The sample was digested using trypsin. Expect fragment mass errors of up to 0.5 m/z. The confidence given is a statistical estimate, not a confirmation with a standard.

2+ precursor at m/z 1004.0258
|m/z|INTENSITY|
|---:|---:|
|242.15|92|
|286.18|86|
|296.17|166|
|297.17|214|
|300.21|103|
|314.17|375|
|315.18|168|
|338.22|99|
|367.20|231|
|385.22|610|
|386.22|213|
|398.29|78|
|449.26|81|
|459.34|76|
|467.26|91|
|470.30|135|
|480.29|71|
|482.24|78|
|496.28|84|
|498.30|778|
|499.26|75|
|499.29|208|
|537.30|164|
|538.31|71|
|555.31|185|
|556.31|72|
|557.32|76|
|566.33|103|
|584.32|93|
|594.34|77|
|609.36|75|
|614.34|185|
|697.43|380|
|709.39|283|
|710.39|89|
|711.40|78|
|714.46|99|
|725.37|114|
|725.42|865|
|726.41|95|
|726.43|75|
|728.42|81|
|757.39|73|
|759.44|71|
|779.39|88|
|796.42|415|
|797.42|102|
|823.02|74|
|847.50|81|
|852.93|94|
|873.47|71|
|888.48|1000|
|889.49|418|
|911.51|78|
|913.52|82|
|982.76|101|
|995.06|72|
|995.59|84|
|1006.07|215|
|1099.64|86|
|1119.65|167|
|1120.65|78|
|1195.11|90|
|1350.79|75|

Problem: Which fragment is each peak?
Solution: a3 at 286.18, b3-18 at 296.17, b3-17 at 297.17, b3 at 314.17, y2 at 338.22, b4-18 at 367.20, b4 at 385.22, b4 M+1 at 386.22, y3-18 at 449.26, y3 at 467.26, a5 at 470.30, b5-18 at 480.29, b5 at 498.30, b5 M+1 at 499.26, b6-18 at 537.30, b6 at 555.31, b6 M+1 at 556.31, a7 at 584.32, b7-18 at 594.34, a8 at 697.43, y5 at 709.39, y5 M+1 at 710.39, b8 at 725.42, b8 M+1 at 726.41, y6-17 at 779.39, y6 at 796.42, y6 M+1 at 797.42, y15^2 at 847.50, b9 at 888.48, b9 M+1 at 889.49, precursor-18^2 at 995.06, y9 at 1119.65, y9 M+1 at 1120.65

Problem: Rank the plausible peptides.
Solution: PSEAIGGLYPLISLEEYR
How sure: high, 99%
Not ruled out: nothing close

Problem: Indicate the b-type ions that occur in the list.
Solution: b3, b4, b5, b6, b8 and b9.

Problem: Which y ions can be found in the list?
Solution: y2, y3, y5, y6, y9 and y15.